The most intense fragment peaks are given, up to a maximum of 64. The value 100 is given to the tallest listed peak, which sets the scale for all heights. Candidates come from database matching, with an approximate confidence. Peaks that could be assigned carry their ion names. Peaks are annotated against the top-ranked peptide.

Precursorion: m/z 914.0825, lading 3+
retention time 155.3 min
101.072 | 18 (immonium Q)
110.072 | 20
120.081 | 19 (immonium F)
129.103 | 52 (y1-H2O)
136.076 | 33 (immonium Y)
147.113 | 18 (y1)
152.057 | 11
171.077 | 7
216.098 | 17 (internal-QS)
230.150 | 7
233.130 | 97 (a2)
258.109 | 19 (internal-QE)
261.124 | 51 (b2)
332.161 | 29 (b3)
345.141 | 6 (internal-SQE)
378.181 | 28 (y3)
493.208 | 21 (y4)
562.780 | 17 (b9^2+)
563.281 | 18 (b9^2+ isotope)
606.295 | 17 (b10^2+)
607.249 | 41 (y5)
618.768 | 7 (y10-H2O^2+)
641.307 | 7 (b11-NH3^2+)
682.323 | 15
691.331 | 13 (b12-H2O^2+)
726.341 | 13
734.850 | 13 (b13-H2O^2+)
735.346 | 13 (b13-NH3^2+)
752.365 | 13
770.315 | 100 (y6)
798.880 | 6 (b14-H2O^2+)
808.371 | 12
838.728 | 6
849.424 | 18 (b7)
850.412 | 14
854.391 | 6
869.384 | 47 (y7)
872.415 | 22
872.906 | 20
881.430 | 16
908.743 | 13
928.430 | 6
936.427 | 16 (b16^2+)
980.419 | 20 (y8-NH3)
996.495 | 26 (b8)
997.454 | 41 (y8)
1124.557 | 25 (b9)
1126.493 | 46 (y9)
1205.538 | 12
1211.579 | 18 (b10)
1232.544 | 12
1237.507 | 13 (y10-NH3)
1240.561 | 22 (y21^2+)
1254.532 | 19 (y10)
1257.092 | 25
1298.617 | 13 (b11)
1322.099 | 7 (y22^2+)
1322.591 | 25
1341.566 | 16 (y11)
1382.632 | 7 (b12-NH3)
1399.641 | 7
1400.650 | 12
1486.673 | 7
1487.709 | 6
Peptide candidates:
#1 PYAFDRVFQSSTSQEQVYNDC[Carbamidomethyl]AK (confidence 0.99)
Molecular formula: C119H174N32O41S
Calculated mass: 2739.2235 Da
Error: +0.8 ppm
Explained intensity: 77%
Source protein: Kinesin-1 heavy chain (KIF5B, P33176)
Taxon: Homo sapiens

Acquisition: Organism(s): Homo sapiens. Sample conditions: material: cells; extract: HLA class I bound peptides (immunoprecipitation); fraction: SCX fraction 3. The method of fragmentation was HCD.